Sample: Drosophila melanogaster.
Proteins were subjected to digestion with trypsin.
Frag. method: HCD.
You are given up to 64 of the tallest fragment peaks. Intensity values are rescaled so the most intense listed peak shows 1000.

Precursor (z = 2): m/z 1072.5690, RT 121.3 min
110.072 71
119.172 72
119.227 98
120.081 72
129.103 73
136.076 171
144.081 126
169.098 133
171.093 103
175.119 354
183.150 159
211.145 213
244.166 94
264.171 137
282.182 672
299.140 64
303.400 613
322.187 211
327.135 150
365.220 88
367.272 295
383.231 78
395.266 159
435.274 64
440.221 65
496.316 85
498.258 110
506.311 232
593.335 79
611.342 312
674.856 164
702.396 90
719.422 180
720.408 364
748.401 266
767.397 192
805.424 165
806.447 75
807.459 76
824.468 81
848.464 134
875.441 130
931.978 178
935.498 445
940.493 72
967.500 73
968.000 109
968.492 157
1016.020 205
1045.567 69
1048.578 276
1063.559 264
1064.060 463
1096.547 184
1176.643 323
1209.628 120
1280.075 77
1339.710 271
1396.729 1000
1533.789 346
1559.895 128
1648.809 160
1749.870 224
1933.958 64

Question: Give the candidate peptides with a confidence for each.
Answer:
  LPAITDHGYQLSENVAIFR	99%

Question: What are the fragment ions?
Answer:
  110.072 H immonium
  120.081 F immonium
  136.076 Y immonium
  169.098 internal PA
  175.119 y1+
  183.150 a2+
  211.145 b2+
  264.171 b3-H2O+
  282.182 b3+
  322.187 y2+
  367.272 a4+
  383.231 internal PAIT
  395.266 b4+
  435.274 y3+
  496.316 b5+
  498.258 internal PAITD
  506.311 y4+
  593.335 b6-H2O+
  611.342 b6+
  702.396 y6-NH3+
  719.422 y6+
  720.408 a7+
  748.401 b7+
  767.397 y13++
  805.424 b8+
  848.464 y7+
  875.441 y15++
  931.978 y16++
  935.498 y8+
  940.493 a9+
  967.500 y17++
  968.000 y17++ 13C
  968.492 b9+
  1016.020 y18++
  1048.578 y9+
  1063.559 precursor-H2O++
  1064.060 precursor-NH3++
  1096.547 b10+
  1176.643 y10+
  1209.628 b11+
  1339.710 y11+
  1396.729 y12+
  1533.789 y13+
  1648.809 y14+
  1749.870 y15+